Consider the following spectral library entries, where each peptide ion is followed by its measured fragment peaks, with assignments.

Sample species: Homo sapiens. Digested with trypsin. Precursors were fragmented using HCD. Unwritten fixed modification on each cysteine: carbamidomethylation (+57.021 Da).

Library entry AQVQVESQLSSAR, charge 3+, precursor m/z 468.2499
110.072 10
120.082 29
129.066 8
129.103 18
130.050 4
130.087 8
136.076 12
143.119 3
147.114 10
157.134 3
158.093 9 y1-NH3
166.051 12
175.072 3 internal-SS
175.120 52 y1
181.062 4
183.078 28 b2-NH3
183.114 8 internal-LS-H2O
191.119 10
197.130 11
198.089 3 internal-SQ-H2O
199.072 9
199.182 4
200.104 45 b2
201.124 7 internal-LS
211.110 7
216.099 14 internal-SQ
219.150 3
228.135 21 internal-QV
239.090 16
246.158 4 y2
248.161 4
250.989 4
253.141 10
260.198 9
299.173 18 b3
327.132 3
327.203 4 internal-VQV
333.190 19 y3
339.168 4
357.183 3
361.246 4
398.244 3
403.198 3 y4-NH3
410.205 4 b4-NH3
420.222 100 y4
427.232 12 b4
457.765 9
492.252 12
506.257 3
515.294 8 y5-H2O
526.302 11 b5
533.307 67 y5
558.302 21
603.818 19
605.336 11
644.339 11 y6-NH3
655.346 4 b6
659.335 5
661.364 4 y6
674.343 7
713.367 4
716.370 4
748.399 12 y7
976.503 3 y9
Estimated confidence: 99%

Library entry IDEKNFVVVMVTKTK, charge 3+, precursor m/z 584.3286
120.081 9 F immonium
125.829 8
129.102 22 y1-H2O
218.940 12
222.581 15
229.118 17 b2
230.149 28 y2-H2O
255.017 16
274.013 23
284.009 30
305.985 21
315.040 19
316.042 24
403.744 30 y7++
409.723 21
464.953 24
477.301 72 y4
524.959 20
525.174 19
545.053 19
576.369 89 y5
707.230 24
707.406 100 y6
747.366 64 b6
806.479 86 y7
819.438 30 y14++
823.435 20
846.431 65 b7
905.534 38 y8
916.903 24
945.495 85 b8
Estimated confidence: 99%

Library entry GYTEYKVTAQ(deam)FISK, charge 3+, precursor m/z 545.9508
110.072 3
120.082 17 F immonium
129.103 33 y1-H2O
130.087 4 y1-NH3
136.077 64 Y immonium
145.097 3 internal-TA-CO
147.114 8 y1
173.093 4 internal-TA
173.130 5 internal-VT-CO
175.120 4
191.756 3
193.098 100 a2
199.109 3
201.124 3 internal-VT
203.103 5 internal-TE-CO
207.026 5
207.114 6
213.088 4 internal-TE-H2O
216.137 3 y2-H2O
218.805 3
221.093 21 b2
231.099 7 internal-TE
233.166 8
233.255 3
234.146 17 y2
235.108 3
245.172 3
255.726 3
265.118 3 internal-YT
292.003 4
292.167 20 internal-YK
294.954 5
313.024 6
322.144 4 b3
329.085 4
341.393 3
347.230 4 y3
376.901 4
385.046 7
494.303 16 y4
580.313 6
580.756 4
623.345 15 y5
694.381 18 y6
708.382 16 y12++
795.425 25 y7
894.496 23 y8
Estimated confidence: 99%

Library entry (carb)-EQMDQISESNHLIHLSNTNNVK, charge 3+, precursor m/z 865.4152
101.072 34 Q immonium
102.056 21 E immonium
110.072 16 H immonium
120.081 10
129.103 67 y1-H2O
130.087 11 y1-NH3
136.076 19
145.061 19 a1
147.113 22 y1
169.097 14
173.056 44 b1
175.119 21
228.171 10 y2-H2O
240.098 21
244.093 14
258.110 16
283.104 10 b2-H2O
284.088 12 b2-NH3
301.115 79 b2
325.188 16
375.134 30 internal-QMD
417.144 22
432.155 17 b3
435.154 13
486.167 13
488.217 14 internal-MDQI
506.230 10
513.772 12 y9++
516.213 20
534.224 17
547.183 17 b4
668.301 13
668.836 73
752.880 100
768.473 40
776.393 25 y7
781.376 24
795.922 16 y14++
802.061 13
816.930 19
821.486 13
823.432 28
849.411 26
855.507 42
860.446 19 y15++
889.475 22 y8
895.450 17 y16-NH3++
903.958 95 y16++
960.503 40 y17++
984.546 27
1016.019 24 y18-NH3++
1024.544 14
1026.535 37 y9
1073.531 12 y19-NH3++
1082.046 49 y19++
1085.596 93
1137.547 11
1139.607 16
1147.563 32 y20++
1198.678 58
1216.689 17
1297.745 14
1336.665 35
1504.757 41
Estimated confidence: 99%

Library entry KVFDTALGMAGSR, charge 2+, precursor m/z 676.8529
101.072 4
101.108 5 a1
110.072 11
120.081 10 F immonium
129.102 100
130.087 3
136.076 17
141.103 2
143.118 2
147.113 6
169.097 2
173.129 3
175.119 12 y1
183.149 13
185.129 2 internal-AL
200.176 4 a2
208.145 3
210.160 6 b2-H2O
211.144 6 b2-NH3
222.673 4
228.171 12 b2
231.149 7
242.150 4 internal-ALG
251.150 4
270.108 3
319.173 2 y3
334.139 4
347.245 3 a3
357.177 3
357.228 4 b3-H2O
364.151 2 internal-FDT
366.178 2
375.239 5 b3
390.209 5 y4
391.674 2
435.188 2 internal-FDTA
435.714 2
444.720 2
490.266 9 b4
521.249 4 y5
574.300 2
578.272 29 y6
588.313 3
591.314 2 b5
602.293 2
659.360 3
662.353 4 b6
664.342 8
667.848 7 precursor-H2O++
691.356 21 y7
701.396 3
751.374 9
762.392 19 y8
775.432 4 b7
782.340 5
863.441 32 y9
888.429 7
978.468 27 y10
1107.525 3 y11-H2O
1109.535 3
1125.536 82 y11
1144.631 6
1224.605 25 y12
1234.595 3
Estimated confidence: 99%

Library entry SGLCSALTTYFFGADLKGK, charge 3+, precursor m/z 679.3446
103.055 7
110.072 4
117.066 3 a2
119.049 3
120.081 100 F immonium
129.102 33 y1-H2O
130.086 8 y1-NH3
131.117 2
133.043 25 C(cam) immonium
136.076 56 Y immonium
143.118 3
145.060 7 b2
147.112 7 y1
157.132 3 internal-AL-CO
159.091 3
167.081 2
175.119 3
185.091 4
185.128 3 internal-AL
186.124 3 y2-H2O
187.144 9 internal-LT-CO
197.128 3 internal-LT-H2O
199.181 15
204.134 11 y2
213.123 2
215.138 11 internal-LT
227.175 8
244.091 10 internal-GAD
248.069 3 internal-CS
258.144 14 b3
267.148 7
272.161 2 y5-NH3++
283.142 4
286.176 3 internal-ALT
301.096 9 internal-CSA-H2O
310.211 7
314.217 3 y3-H2O
319.106 16 internal-CSA
328.221 7
329.182 2
332.228 12 y3
357.176 3 internal-GADL
391.155 3
432.190 3 internal-LCSA
445.310 9 y4
504.239 3
538.220 2
560.339 7 y5
576.239 3 b6
631.375 7 y6
674.352 2 y12++
688.398 27 y7
835.467 19 y8
836.456 4
847.466 8
873.422 2
918.498 8
982.533 16 y9
1132.614 2
1145.592 9 y10
1146.573 3
1246.646 4 y11
1247.625 2
1347.705 3 y12
Estimated confidence: 99%